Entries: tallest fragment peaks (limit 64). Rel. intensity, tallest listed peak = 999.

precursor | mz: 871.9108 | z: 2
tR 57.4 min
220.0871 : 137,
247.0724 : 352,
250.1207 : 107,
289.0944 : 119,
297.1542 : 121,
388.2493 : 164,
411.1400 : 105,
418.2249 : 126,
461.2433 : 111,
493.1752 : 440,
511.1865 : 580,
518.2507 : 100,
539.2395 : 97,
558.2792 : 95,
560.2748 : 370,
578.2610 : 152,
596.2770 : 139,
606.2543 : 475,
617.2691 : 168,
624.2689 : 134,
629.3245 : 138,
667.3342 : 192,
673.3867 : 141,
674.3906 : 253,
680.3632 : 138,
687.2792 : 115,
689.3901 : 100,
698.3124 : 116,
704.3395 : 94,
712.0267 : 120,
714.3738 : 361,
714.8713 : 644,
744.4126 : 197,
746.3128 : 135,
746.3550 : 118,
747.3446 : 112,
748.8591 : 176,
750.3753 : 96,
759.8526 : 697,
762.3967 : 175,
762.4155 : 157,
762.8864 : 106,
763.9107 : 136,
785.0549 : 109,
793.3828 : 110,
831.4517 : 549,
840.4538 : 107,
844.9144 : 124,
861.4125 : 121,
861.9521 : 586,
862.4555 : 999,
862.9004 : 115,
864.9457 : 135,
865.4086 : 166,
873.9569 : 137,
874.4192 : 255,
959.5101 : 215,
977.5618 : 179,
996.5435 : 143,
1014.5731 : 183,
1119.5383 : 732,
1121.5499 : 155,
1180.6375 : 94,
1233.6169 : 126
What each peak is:
y4: 388.25
y7: 673.39
y8: 744.41
y9: 831.45
y10: 959.51
y11: 1119.54
y11^2: 560.27
y13^2: 667.33
y14^2: 748.86
b2: 247.07
b4: 511.19
b5: 624.27
b4-H2O: 493.18
b5-H2O: 606.25
prec-H2O^2: 862.90
Top candidate: DMYTIC[Carbamidomethyl]QSAGLDGLAK
Confidence: near certain, 99%
Alternatives: none
PTMs: carbamidomethylation on C6; Chemical formula: C73H119N19O26S2; Calculated monoisotopic mass: 1741.8015 Da; Bonds covered: 9 of 15; Taxon: Homo sapiens

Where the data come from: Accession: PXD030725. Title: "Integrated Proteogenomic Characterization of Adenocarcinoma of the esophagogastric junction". organism=Homo sapiens. Sample details: material: esophagogastric junction tissue. Peptides were generated by digestion with trypsin. Run on autoflex.